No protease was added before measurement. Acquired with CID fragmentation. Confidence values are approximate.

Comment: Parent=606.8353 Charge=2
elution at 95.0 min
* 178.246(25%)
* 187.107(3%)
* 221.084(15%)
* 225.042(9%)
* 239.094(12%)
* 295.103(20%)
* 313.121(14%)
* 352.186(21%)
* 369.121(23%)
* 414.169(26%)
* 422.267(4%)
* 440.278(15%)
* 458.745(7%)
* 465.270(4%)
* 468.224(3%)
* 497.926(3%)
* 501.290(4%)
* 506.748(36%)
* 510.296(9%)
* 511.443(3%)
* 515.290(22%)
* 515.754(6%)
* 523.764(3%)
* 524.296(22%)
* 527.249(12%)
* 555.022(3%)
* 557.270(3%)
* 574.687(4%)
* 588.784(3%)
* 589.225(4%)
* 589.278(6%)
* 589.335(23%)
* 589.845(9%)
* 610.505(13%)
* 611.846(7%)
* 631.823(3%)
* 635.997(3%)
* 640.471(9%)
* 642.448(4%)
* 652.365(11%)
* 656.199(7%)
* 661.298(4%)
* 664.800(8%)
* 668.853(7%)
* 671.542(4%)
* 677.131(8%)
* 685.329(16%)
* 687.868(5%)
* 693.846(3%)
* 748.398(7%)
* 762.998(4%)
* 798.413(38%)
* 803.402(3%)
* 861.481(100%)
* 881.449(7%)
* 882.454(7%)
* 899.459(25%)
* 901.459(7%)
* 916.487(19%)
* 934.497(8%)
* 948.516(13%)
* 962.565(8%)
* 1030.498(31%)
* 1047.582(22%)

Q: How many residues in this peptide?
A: A total of 10 residues.

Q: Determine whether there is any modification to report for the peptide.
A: No.

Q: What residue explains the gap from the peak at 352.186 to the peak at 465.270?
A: The peaks are 113.084 apart, matching leucine or isoleucine (L/I) with residue mass 113.084.

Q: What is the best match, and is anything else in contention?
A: SYIDRLISVF
Est. probability: 98%

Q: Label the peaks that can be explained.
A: y3 352.19 | y4 465.27 | b9-H2O++ 515.29 | b9++ 524.30 | b6 748.40 | b7 861.48 | b8 948.52 | y8 962.57 | b9 1047.58
Apparently also in the isolation window: QEWLQLTMY, 2+, precursor 606.29. Ions: y2 313.12 | y3 414.17 | y4 527.25 | b4 557.27 | b5 685.33 | b6 798.41 | b7 899.46 | b8 1030.50